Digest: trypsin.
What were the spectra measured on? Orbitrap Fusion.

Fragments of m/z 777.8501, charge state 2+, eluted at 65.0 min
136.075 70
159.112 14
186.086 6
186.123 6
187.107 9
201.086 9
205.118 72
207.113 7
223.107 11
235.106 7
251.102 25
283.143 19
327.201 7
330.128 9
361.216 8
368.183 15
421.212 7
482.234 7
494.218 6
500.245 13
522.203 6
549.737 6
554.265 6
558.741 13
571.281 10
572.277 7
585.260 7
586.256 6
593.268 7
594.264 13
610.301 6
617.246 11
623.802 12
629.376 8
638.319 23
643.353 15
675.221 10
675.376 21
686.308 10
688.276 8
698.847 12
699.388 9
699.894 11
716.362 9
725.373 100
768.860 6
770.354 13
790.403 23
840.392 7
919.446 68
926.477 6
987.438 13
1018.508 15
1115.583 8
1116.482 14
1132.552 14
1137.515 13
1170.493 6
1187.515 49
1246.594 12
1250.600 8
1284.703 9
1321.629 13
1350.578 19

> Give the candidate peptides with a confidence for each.
* GKNAEADTAEEAYSV (0.99)

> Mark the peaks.
y_2 (205.118) | immonium Y (136.075) | b_12 (1187.515) | int(YS) (251.102) | b_13 (1350.578) | b_3-NH3 (283.143) | y_3 (368.183) | b_11 (1116.482) | b_5 (500.245) | b_11++ (558.741) | b_10 (987.438) | b_12++ (594.264) | int(YS-CO) (223.107) | b_6 (571.281) | b_7 (686.308) | int(AEE) (330.128) | int(AE) (201.086) | y_2-H2O (187.107) | int(AY-CO) (207.113) | b_12-H2O++ (585.260) | b_5-H2O (482.234) | int(AY) (235.106) | y_4-H2O (421.212) | b_10++ (494.218) | b_11-H2O++ (549.737) | b_12-NH3 (1170.493) | b_2 (186.123) | int(NA) (186.086)

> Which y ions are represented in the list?
y2 and y3.

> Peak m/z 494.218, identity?
The peak at m/z 494.218 comes from b_10++, that is, the first 10 residues (GKNAEADTAE), charge 2+.

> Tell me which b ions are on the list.
b2, b5, b6, b7, b10, b11, b12 and b13.

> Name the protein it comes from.
Carbon starvation CstA family protein (WMQ36_26055, A0ABV1DDH5, Enterocloster hominis), residues 465 to 479.